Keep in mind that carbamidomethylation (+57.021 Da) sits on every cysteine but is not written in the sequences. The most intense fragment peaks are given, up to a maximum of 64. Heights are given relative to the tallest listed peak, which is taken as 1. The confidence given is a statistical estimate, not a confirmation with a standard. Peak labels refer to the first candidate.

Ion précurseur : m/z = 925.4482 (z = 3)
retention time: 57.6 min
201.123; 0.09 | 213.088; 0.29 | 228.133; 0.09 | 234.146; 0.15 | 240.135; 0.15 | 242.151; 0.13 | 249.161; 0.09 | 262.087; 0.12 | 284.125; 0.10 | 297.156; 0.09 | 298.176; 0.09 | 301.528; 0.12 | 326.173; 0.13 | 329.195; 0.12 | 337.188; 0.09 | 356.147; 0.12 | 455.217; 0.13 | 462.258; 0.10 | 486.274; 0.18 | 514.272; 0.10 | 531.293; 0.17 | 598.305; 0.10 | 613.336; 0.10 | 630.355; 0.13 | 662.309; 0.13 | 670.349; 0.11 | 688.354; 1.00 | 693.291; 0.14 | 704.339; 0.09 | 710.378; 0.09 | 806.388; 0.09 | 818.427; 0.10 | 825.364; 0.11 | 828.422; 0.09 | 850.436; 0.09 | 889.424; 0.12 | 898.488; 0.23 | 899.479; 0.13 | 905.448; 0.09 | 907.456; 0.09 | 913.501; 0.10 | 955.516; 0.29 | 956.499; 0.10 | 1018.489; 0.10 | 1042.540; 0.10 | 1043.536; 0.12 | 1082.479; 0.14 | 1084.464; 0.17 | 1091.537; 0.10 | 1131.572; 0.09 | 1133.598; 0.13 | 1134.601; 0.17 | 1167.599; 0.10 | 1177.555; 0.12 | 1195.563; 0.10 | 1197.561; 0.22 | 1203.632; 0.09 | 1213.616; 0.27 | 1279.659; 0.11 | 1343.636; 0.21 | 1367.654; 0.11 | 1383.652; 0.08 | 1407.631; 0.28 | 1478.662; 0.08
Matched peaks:
mz,ion
329.195,y3 +GPR
662.309,y5 +WM(ox)
825.364,y6 +Y
1082.479,y8 +EQ
1195.563,y9 +I
1407.631,y11 +PD
1478.662,y12 +A
1084.464,b9
1197.561,b10 +L
1367.654,b12 +VA
1177.555,y9-H2O
1343.636,y11-CH4SO
249.161,a2
Top hit: YLDPHNSEQLVAPDIEQYWM(ox)GPR
Confidence in the match: 0.90
PTMs: oxidation on M20
Chemical formula: C124H180N32O39S
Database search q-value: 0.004
Precursor neutral mass: 2773.323 Da
Order not shown by the fragments: Y1-Q9, P13-D14, E16-Q17, W19-M20, G21-R23

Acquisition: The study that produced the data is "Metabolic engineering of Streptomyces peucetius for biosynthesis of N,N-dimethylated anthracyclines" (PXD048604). Sampled organism(s): Streptomyces peucetius subsp. caesius. Peptides were generated by digestion with trypsin. Acquisition: HCD on Q Exactive HF.